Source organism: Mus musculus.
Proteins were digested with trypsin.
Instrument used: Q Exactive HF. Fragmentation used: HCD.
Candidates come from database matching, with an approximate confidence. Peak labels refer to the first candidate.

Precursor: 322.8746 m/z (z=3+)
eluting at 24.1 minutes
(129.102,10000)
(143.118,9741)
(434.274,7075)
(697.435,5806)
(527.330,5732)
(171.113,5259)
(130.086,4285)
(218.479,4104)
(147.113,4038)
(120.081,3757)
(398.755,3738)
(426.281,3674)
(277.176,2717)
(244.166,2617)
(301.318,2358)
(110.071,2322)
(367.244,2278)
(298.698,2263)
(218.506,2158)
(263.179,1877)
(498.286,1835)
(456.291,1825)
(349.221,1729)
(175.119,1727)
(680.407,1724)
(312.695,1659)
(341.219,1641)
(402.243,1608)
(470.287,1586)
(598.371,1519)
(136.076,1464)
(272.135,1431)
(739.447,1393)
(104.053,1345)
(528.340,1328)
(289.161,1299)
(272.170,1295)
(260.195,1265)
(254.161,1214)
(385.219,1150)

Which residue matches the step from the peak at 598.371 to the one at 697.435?
For a gap of 99.064, the match is valine (V), with residue mass 99.068.

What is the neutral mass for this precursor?
The neutral mass is 965.602 Da, from (m/z − 1.00728) × 3.

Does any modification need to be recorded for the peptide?
No.

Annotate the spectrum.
{"147.113": "y1+ +K", "244.166": "y2+ +P", "341.219": "y3+ +P", "598.371": "y5+ +RT", "697.435": "y6+ +V", "349.221": "y6++", "398.755": "y7++ +V", "434.274": "y8++ +A", "171.113": "b2+ +VA", "263.179": "b5++ +VVR", "129.102": "y1-H2O+", "130.086": "y1-NH3+", "680.407": "y6-NH3+", "402.243": "b8-NH3++", "143.118": "a2+", "426.281": "int AVVR", "456.291": "int VVRT"}

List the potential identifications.
  VAVVRTPPK (confidence 0.99)